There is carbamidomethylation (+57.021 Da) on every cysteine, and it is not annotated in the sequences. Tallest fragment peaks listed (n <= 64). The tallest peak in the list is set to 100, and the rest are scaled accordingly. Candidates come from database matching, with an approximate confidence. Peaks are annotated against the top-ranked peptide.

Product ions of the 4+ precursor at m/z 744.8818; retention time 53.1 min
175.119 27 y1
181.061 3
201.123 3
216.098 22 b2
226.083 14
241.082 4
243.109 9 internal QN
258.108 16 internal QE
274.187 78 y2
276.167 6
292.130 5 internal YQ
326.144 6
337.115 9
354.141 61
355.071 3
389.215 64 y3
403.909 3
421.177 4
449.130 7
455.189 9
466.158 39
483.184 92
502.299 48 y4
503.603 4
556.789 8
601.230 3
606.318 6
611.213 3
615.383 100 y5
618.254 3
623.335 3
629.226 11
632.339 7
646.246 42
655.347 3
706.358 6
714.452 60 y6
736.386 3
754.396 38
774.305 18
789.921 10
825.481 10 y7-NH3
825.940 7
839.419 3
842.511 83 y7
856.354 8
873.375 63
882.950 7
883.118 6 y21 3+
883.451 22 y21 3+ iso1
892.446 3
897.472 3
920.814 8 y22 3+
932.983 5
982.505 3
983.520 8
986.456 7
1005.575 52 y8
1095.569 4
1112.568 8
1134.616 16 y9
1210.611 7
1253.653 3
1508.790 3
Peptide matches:
- SQLAEIRCDLERQNQEYQVLLDVR isolated at M+1	0.85
- none of these	0.15
Mods: only the fixed ones
Molecular formula: C125H207N39O43S
Calculated mass: 2974.4931 Da
Backbone bonds with an ion: 11 of 23
From protein: Keratin, type I cuticular Ha4 (KRT34, O76011)
Species: Homo sapiens
Observed mass: 2975.498 Da (M+1 peak)
Residues whose order the peaks leave open: S1-Q2, A4-Q15

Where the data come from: Biological source: Homo sapiens. MS/MS fragmentation: HCD.